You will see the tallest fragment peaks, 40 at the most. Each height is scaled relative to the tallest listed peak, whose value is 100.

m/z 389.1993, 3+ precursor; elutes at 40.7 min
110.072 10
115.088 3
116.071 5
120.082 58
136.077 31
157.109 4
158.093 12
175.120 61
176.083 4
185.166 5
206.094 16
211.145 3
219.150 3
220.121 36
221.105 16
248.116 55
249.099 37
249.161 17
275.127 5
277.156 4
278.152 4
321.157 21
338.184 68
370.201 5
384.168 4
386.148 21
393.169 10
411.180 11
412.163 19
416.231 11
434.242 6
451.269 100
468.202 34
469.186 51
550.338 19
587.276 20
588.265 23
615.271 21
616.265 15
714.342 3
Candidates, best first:
  (pyro)-QHYGFVLYR, 99%
Theoretical neutral mass: 1164.5716 Da; Matched intensity: 63%; Source protein: Beta-galactosidase (GLB1, P16278); Protein positions: 411-419; Protein's organism: Homo sapiens
Peaks accounted for:
110.072: immonium H
120.082: immonium F
136.077: immonium Y
157.109: y1-H2O
158.093: y1-NH3
175.120: y1
221.105: a2
249.099: b2
249.161: internal LY-CO
277.156: internal LY
321.157: y2-NH3
338.184: y2
384.168: a3
412.163: b3
434.242: y3-NH3
451.269: y3
469.186: b4
550.338: y4

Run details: This one is from Homo sapiens. Digestion was done with trypsin. The technique used to fragment the peptides was HCD.